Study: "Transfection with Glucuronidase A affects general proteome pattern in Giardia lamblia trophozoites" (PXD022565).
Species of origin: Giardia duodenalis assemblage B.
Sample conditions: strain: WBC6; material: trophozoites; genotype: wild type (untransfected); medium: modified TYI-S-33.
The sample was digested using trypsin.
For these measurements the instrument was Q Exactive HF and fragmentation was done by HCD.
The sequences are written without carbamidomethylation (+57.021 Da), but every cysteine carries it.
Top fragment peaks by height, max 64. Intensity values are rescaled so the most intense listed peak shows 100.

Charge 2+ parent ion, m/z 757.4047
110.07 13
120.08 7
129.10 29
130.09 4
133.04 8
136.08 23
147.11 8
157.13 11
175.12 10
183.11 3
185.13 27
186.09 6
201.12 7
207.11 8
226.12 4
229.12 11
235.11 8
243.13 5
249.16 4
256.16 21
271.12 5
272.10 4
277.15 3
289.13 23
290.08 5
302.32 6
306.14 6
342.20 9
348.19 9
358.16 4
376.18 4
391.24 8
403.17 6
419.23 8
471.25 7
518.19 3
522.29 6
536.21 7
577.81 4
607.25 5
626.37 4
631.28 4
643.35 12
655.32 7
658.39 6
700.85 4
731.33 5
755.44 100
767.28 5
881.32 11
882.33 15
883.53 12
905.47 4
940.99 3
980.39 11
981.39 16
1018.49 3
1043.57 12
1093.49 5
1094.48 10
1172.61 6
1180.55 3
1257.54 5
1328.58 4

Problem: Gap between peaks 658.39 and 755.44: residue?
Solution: Observed difference: 97.05. Matching residue: proline (P). Residue mass: 97.05.

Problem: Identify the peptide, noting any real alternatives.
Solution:
  LDLECKPPLTTAR (0.99)

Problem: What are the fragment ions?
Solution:
| m/z | ion |
|---|---|
| 755.44 | y(7)+ |
| 1043.57 | y(9)+ |
| 643.35 | y(11)++ |
| 883.53 | y(8)+ |
| 229.12 | b(2)+ |
| 175.12 | y(1)+ |
| 342.20 | b(3)+ |
| 133.04 | imm. C(cam) |
| 201.12 | a(2)+ |
| 471.25 | b(4)+ |
| 658.39 | y(6)+ |
| 403.17 | int(LEC) |
| 522.29 | y(9)++ |
| 1172.61 | y(10)+ |
| 631.28 | b(5)+ |
| 358.16 | int(DLE) |
| 577.81 | y(10)-H2O++ |
| 518.19 | int(DLEC) |

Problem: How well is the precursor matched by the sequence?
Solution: With a calculated m/z of 757.4058, the error comes to -1.4 ppm.